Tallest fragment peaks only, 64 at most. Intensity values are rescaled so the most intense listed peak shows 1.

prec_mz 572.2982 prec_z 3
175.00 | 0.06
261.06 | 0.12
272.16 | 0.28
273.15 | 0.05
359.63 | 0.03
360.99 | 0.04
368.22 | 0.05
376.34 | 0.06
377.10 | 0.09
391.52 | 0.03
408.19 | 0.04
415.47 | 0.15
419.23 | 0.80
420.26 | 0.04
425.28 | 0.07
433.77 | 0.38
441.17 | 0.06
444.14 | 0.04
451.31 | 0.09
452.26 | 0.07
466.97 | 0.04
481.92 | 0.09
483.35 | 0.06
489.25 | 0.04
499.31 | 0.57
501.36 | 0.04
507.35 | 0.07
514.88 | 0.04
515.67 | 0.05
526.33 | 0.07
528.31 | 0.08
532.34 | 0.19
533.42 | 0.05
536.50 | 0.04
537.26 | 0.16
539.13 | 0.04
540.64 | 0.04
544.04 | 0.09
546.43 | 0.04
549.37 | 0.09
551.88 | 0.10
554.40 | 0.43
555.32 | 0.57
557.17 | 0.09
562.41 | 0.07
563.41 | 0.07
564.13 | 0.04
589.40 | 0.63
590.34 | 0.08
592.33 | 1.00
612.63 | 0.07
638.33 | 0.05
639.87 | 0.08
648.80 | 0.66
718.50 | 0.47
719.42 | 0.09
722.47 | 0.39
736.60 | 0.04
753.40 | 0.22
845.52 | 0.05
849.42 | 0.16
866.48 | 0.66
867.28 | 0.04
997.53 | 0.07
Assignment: (+304.21)-TTMDLMEGLFPR, almost certain
Chemical formula: C69[13C]7H124N16[15N]2O22S2 | Mass error: -1.6 ppm | Bonds covered: 9 of 11 | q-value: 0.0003 | Protein match: Protein Shroom3 (SHROOM3, Q8TF72) | Residues: 1694-1705 | Taxon: Homo sapiens | Neutral mass: 1713.873 Da | Residues the ladder does not order: T1-T2, P11-R12
What each peak is: [(592.33, "b8++"), (419.23, "y3+"), (866.48, "b5+"), (648.80, "b9++"), (589.40, "y5+"), (499.31, "b6++"), (718.50, "y6+"), (722.47, "b10++"), (433.77, "b5++"), (272.16, "y2+"), (753.40, "b4+"), (532.34, "y4+"), (849.42, "y7+"), (481.92, "y8++"), (719.42, "y6+ isotope"), (590.34, "y5+ isotope"), (639.87, "b9-H2O++"), (425.28, "y7++"), (507.35, "b2+"), (997.53, "b6+"), (638.33, "b3+"), (533.42, "y4+ isotope"), (420.26, "y3+ isotope"), (359.63, "y6++")]

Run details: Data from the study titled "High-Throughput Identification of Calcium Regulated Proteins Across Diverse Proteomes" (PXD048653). Sample from Homo sapiens. Sample details: strain: HEK293T; material: cell lysate, soluble fraction after heating; treatment: thermal gradient 42-62 °C (PISA); fraction: 2. Digested with trypsin. MS2 spectra: CID, acquired on Orbitrap Eclipse. Fragments were measured at unit resolution, so match them within 0.5 m/z.